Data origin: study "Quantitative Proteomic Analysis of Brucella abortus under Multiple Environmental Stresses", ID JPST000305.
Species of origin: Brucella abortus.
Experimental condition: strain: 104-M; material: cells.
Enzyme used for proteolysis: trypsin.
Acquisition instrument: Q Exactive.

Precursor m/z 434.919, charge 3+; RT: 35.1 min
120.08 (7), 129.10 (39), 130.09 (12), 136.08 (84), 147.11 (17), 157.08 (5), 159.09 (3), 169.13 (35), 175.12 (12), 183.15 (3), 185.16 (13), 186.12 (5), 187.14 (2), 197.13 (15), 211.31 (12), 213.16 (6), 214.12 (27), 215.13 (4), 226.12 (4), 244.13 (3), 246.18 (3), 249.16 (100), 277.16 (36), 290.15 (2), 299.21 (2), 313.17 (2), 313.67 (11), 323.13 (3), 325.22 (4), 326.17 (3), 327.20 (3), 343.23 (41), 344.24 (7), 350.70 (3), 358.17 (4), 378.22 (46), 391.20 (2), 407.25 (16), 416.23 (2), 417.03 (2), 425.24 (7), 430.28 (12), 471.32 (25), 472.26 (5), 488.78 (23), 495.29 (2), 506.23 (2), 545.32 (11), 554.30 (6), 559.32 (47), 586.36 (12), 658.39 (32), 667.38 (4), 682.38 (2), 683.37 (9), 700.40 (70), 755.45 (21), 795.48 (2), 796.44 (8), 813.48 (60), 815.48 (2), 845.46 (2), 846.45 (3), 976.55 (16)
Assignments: 129.10 (y1-H2O) | 130.09 (y1-NH3) | 136.08 (imm Y) | 147.11 (y1) | 185.16 (internal VL-CO) | 186.12 (a3) | 197.13 (internal PV) | 213.16 (internal VL) | 214.12 (b3) | 244.13 (internal DK) | 246.18 (y2) | 249.16 (internal LY-CO) | 277.16 (internal LY) | 299.21 (a4) | 325.22 (y3-H2O) | 327.20 (b4) | 350.70 (y6^2) | 358.17 (internal NDK) | 391.20 (internal YIN) | 407.25 (y7^2) | 488.78 (y8^2) | 506.23 (internal YIND) | 545.32 (y9^2) | 586.36 (y5) | 682.38 (y6-H2O) | 683.37 (y6-NH3) | 700.40 (y6) | 795.48 (y7-H2O) | 813.48 (y7) | 976.55 (y8)
Assignment: GGVLYINDKPVK
Chance of being right: 0.99
Could also be: none in contention
Elemental formula: C60H99N15O17
Calculated mass: 1301.7343 Da
Share of listed intensity explained: 61%
Bond coverage: 7 of 11
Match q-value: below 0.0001
Source protein: Signal peptidase I (BruAb1_0677, Q57E82)
Protein's organism: Brucella abortus